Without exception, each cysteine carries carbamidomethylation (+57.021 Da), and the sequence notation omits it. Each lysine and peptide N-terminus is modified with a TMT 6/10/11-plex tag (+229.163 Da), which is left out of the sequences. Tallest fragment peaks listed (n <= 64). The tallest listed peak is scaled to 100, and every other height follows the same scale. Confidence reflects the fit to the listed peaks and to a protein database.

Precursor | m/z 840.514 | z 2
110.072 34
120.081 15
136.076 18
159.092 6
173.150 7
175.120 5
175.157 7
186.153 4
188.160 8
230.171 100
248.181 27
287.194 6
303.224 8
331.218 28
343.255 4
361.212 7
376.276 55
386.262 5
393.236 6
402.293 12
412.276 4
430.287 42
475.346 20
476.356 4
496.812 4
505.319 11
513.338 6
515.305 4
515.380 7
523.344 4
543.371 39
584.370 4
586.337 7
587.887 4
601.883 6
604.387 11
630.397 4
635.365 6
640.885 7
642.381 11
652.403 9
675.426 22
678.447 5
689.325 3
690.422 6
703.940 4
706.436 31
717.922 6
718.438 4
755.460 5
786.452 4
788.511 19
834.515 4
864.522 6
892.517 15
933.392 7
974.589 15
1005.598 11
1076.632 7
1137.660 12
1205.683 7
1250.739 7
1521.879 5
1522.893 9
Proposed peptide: TVIYWLAEVK (confidence 99%)
Modifications: only the fixed ones
Molecular formula: C76[13C]8H132N14[15N]2O19
Intensity explained: 63%
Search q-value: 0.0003
Precursor neutral mass: 1679.013 Da
Order taken from the database: none
Fragment annotation: 376.276 y1+, 475.346 y2+, 604.387 y3+, 675.426 y4+, 788.511 y5+, 974.589 y6+, 1137.660 y7+, 1250.739 y8+, 331.218 b1+, 430.287 b2+, 543.371 b3+, 706.436 b4+, 892.517 b5+, 1005.598 b6+, 1076.632 b7+, 1205.683 b8+, 412.276 b2-H2O+, 303.224 a1+, 402.293 a2+, 515.380 a3+, 864.522 a5+, 136.076 immonium Y, 159.092 immonium W, 230.171 tag ion

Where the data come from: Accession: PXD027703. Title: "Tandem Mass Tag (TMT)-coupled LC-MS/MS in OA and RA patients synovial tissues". Biological source: Homo sapiens. Sample details: run type: fraction series; material: synovial tissue; mixed groups: rheumatoid arthritis pools and osteoarthritis pools; extract: high pH reversed-phase peptide fraction. Protease used: trypsin. The instrument was Q Exactive, and the fragmentation method was HCD.